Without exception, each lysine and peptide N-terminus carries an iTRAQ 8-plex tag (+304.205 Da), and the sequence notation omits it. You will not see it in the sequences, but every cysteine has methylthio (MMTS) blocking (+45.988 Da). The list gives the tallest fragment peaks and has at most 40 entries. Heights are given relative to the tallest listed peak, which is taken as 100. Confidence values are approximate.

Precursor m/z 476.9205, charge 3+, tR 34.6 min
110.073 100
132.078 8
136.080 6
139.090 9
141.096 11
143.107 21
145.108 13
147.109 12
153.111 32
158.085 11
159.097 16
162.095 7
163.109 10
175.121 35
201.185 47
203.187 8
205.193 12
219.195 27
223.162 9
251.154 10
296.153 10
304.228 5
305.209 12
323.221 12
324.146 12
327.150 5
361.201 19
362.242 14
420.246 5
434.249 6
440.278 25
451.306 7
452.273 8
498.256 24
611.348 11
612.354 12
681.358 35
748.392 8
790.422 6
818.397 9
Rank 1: GFGDHIHWR, 99%
PTMs: only the fixed ones
Monoisotopic mass: 1427.7365 Da
Share of listed intensity explained: 38%
Order not shown by the fragments: F2-D4
Identified fragments:
110.073  immonium H
175.121  y(1)
361.201  y(2)
362.242  b(1)
498.256  y(3)
611.348  y(4)
681.358  b(4)
748.392  y(5)

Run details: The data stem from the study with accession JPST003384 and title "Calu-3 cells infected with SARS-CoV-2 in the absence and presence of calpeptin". Biological source: Homo sapiens. Sample details: strain: Calu-3; material: cells. Cleaved with trypsin. The mass spectrometer was TripleTOF 5600.